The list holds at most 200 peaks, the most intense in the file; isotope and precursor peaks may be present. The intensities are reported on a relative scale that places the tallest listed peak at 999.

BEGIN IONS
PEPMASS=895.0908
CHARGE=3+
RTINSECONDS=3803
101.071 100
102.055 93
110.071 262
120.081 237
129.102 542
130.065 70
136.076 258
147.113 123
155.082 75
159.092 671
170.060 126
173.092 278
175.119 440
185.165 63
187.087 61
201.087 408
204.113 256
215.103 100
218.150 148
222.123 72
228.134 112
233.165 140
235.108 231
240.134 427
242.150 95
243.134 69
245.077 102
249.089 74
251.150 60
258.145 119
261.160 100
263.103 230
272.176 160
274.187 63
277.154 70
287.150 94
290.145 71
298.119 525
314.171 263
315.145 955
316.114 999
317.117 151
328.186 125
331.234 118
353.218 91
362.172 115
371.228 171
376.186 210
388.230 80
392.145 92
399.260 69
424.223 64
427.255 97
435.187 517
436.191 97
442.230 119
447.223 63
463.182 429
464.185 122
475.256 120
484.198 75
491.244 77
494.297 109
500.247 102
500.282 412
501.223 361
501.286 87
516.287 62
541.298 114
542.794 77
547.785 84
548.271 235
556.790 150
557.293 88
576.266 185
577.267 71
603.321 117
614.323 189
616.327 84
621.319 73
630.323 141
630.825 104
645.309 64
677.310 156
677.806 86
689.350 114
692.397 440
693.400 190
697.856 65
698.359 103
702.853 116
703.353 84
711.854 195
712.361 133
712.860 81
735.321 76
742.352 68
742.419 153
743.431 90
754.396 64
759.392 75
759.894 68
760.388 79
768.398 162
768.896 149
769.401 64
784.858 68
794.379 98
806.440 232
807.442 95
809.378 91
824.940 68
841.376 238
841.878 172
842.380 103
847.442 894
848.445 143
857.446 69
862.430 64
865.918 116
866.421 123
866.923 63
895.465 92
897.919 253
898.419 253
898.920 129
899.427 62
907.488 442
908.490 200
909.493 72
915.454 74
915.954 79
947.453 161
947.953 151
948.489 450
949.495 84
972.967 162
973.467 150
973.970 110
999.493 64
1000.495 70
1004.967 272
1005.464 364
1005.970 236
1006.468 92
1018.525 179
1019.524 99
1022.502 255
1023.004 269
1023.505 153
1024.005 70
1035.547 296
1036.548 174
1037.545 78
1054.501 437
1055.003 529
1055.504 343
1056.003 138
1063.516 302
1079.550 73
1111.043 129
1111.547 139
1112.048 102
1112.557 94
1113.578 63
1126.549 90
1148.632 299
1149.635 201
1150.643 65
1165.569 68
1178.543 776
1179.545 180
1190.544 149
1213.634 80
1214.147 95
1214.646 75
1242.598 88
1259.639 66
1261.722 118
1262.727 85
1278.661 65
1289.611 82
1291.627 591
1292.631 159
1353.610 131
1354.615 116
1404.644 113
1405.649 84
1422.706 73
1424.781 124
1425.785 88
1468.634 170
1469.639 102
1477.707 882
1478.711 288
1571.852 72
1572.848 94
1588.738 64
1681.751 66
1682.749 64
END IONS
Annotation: 175.119 [y1 +R], 290.145 [y2 +D], 500.282 [y4 +PI], 614.323 [y5 +N], 742.419 [y6 +K], 857.446 [y7 +D], 1190.544 [y10 +GM[+15.9949]E], 1353.610 [y11 +Y], 677.310 [y11(2+)], 1468.634 [y12 +D], 1681.751 [y14 +NV], 841.376 [y14(2+)], 897.919 [y15(2+) +I], 947.453 [y16(2+) +V], 1004.967 [y17(2+) +D], 1054.501 [y18(2+) +V], 1111.043 [y19(2+) +I], 201.087 [b2 +AE], 316.114 [b3 +D], 463.182 [b4 +F], 576.266 [b5 +I], 1126.549 [y10-CH4SO], 1289.611 [y11-CH4SO], 645.309 [y11-CH4SO(2+)], 1404.644 [y12-CH4SO], 809.378 [y14-CH4SO(2+)], 865.918 [y15-CH4SO(2+)], 915.454 [y16-CH4SO(2+)], 972.967 [y17-CH4SO(2+)], 1022.502 [y18-CH4SO(2+)], 173.092 [a2], 435.187 [a4], 548.271 [a5], 314.171 [int VDV], 328.186 [int IVD], 376.186 [int DFI], 392.145 [int EDF], 427.255 [int IVDV], 442.230 [int DVIN], 475.256 [int DFIV], 102.055 [E immonium], 120.081 [F immonium], 136.076 [Y immonium], 317.117 [b3 M+1], 436.191 [a4 M+1], 464.185 [b4 M+1], 501.286 [y4 M+1], 577.267 [b5 M+1], 677.806 [y11(2+) M+1], 841.878 [y14(2+) M+1], 842.380 [y14(2+) M+2], 866.421 [y15-CH4SO(2+) M+1], 866.923 [y15-CH4SO(2+) M+2], 898.419 [y15(2+) M+1], 898.920 [y15(2+) M+2], 899.427 [y15(2+) M+3], 915.954 [y16-CH4SO(2+) M+1], 947.953 [y16(2+) M+1], 973.467 [y17-CH4SO(2+) M+1], 973.970 [y17-CH4SO(2+) M+2], 1005.464 [y17(2+) M+1], 1005.970 [y17(2+) M+2], 1006.468 [y17(2+) M+3], 1023.004 [y18-CH4SO(2+) M+1], 1023.505 [y18-CH4SO(2+) M+2], 1024.005 [y18-CH4SO(2+) M+3], 1055.003 [y18(2+) M+1], 1055.504 [y18(2+) M+2], 1056.003 [y18(2+) M+3], 1111.547 [y19(2+) M+1], 1112.048 [y19(2+) M+2], 1112.557 [y19(2+) M+3], 1354.615 [y11 M+1], 1405.649 [y12-CH4SO M+1], 1469.639 [y12 M+1], 1682.749 [y14 M+1]
Hits:
1. AEDFIVDVINVDYGM[+15.9949]EDKNPIDR, 99%
PTMs: oxidation on M15 | Formula: C116H179N29O42S | Precursor error: +0.8 ppm | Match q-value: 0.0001 | Protein's organism: Mus musculus | Precursor neutral mass: 2682.251 Da | Order not fixed by the main ion series: A1-E2, N10-V11, G14-E16, P20-I21
Probably co-isolated: EKLEAYQHLFYLLQTNPTYLAK, 3+, precursor 895.14. Ions: 147.113 [y1], 218.150 [y2], 258.145 [b2], 331.234 [y3], 371.228 [b3], 494.297 [y4], 692.397 [y6], 806.440 [y7], 862.430 [b7], 907.488 [y8], 999.493 [b8], 1035.547 [y9], 1148.632 [y10], 1259.639 [b10], 1261.722 [y11], 1422.706 [b11], 1424.781 [y12], 1571.852 [y13]

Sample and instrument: Organism(s): Mus musculus. Conditions of this sample: strain: T. gondii ME49 expressing GFP and luciferase; material: bone marrow-derived dendritic cells; treatment: Toxoplasma gondii infection; time: 2 h post-infection. Cleaved with trypsin. The mass spectrometer used was Q Exactive HF, with HCD as the fragmentation method.